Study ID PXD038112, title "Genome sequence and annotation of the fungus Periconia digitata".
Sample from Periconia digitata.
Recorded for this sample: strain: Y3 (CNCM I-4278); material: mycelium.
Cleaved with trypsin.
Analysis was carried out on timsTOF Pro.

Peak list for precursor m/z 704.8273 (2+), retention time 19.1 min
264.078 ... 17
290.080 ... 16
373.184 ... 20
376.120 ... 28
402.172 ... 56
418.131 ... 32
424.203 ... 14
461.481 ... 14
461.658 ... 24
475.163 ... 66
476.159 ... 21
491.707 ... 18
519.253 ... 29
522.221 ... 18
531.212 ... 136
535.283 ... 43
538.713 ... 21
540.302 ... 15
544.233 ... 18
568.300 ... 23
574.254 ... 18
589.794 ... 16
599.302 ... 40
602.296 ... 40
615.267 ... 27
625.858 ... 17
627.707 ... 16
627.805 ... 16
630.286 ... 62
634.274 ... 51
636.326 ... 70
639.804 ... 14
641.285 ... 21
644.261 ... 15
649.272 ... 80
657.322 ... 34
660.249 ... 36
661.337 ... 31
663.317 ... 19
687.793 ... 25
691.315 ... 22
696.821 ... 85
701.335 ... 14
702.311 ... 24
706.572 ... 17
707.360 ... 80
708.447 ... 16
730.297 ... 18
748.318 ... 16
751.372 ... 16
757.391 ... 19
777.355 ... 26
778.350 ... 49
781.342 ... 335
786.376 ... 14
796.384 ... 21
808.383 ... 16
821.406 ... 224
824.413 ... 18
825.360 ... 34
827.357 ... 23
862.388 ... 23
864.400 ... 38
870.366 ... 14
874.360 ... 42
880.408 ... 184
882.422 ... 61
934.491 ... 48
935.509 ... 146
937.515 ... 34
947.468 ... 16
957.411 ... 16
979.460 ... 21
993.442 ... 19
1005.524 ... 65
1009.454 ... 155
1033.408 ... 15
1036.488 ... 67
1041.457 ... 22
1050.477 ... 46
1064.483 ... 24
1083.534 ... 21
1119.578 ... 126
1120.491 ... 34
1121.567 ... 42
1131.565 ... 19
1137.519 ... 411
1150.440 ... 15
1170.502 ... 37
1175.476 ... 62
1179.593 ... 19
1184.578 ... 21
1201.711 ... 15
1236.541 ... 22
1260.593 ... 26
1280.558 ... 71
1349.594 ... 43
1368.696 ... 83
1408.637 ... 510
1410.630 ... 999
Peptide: C(cam)ENAINATTTWK
Match probability: 0.90
Elemental formula: C59H93N17O21S | Theoretical neutral mass: 1407.6453 Da | Precursor error: -3.7 ppm | Protein's organism: Periconia digitata | Neutral mass: 1407.640 Da
Assignments: 290.080 b2; 376.120 a3; 475.163 b4; 535.283 y4; 636.326 y5; 707.360 y6; 821.406 y7; 874.360 b8; 934.491 y8; 957.411 b9-H2O; 1005.524 y9; 1119.578 y10; 1408.637 p